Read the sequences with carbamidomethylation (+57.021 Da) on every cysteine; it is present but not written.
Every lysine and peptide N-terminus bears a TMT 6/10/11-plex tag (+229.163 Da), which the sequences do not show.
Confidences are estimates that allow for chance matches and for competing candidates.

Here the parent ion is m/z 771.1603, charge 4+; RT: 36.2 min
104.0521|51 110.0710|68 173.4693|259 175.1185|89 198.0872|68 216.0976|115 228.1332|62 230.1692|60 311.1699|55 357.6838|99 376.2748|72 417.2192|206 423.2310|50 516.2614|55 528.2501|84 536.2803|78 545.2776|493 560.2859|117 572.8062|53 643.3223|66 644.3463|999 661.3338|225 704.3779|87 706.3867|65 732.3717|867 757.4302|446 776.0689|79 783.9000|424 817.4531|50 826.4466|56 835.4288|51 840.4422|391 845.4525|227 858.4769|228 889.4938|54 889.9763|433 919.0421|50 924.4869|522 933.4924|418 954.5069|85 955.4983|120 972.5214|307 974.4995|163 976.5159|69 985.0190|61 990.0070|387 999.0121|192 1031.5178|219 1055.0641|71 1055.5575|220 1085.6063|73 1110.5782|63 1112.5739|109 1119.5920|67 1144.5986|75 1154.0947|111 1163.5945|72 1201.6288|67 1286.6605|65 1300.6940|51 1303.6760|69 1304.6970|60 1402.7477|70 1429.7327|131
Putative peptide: GTGDTAIEGLGVEHIVSMLNTLVQNQR
Match confidence: 99%
Modifications: only the fixed ones | Molecular formula: C128[13C]4H222N37[15N]O44S | Share of listed intensity explained: 86% | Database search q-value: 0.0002 | Source protein: Gylcosyl hydrolase 115 C-terminal domain-containing protein (CTHT_0018210, G0S2R7) | Location: 364-390
Identified fragments:
104.0521|51 [Imm-M] 110.0710|68 [Imm-H] 173.4693|259 [unknown] 175.1185|89 [y1] 198.0872|68 [int NT-H2O] 216.0976|115 [int NT] 228.1332|62 [int LN] 230.1692|60 [intact tag] 311.1699|55 [unknown] 357.6838|99 [unknown] 376.2748|72 [unknown] 417.2192|206 [y3] 423.2310|50 [unknown] 516.2614|55 [unknown] 528.2501|84 [y4-NH3] 536.2803|78 [unknown] 545.2776|493 [y4] 560.2859|117 [b4] 572.8062|53 [unknown] 643.3223|66 [b5-H2O] 644.3463|999 [y5] 661.3338|225 [b5] 704.3779|87 [a6] 706.3867|65 [unknown] 732.3717|867 [b6] 757.4302|446 [y6] 776.0689|79 [unknown] 783.9000|424 [b14 2+] 817.4531|50 [unknown] 826.4466|56 [unknown] 835.4288|51 [unknown] 840.4422|391 [b15 2+] 845.4525|227 [b7] 858.4769|228 [y7] 889.4938|54 [unknown] 889.9763|433 [b16 2+] 919.0421|50 [unknown] 924.4869|522 [b17-H2O 2+] 933.4924|418 [b17 2+] 954.5069|85 [y8-H2O] 955.4983|120 [y8-NH3] 972.5214|307 [y8] 974.4995|163 [b8] 976.5159|69 [unknown] 985.0190|61 [unknown] 990.0070|387 [b18-H2O 2+] 999.0121|192 [b18 2+] 1031.5178|219 [b9] 1055.0641|71 [unknown] 1055.5575|220 [b19 2+] 1085.6063|73 [y9] 1110.5782|63 [y20-NH3 2+] 1112.5739|109 [b20 2+] 1119.5920|67 [unknown] 1144.5986|75 [b10] 1154.0947|111 [b21-H2O 2+] 1163.5945|72 [unknown] 1201.6288|67 [b11] 1286.6605|65 [y11-NH3] 1300.6940|51 [b12] 1303.6760|69 [y11] 1304.6970|60 [unknown] 1402.7477|70 [y12] 1429.7327|131 [b13]

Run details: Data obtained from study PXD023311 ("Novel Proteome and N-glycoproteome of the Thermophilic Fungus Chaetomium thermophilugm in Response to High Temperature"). The biological source of the sample is Thermochaetoides thermophila. The sample: strain: CGMCC 3.17990; material: mycelium; medium: CCM medium; time: 3 days growth; temperature: 30, 50 and 55 °C mixed in one TMT set; fraction: 3. Proteolysis was carried out with trypsin. How were the spectra acquired? On Q Exactive Plus, using HCD.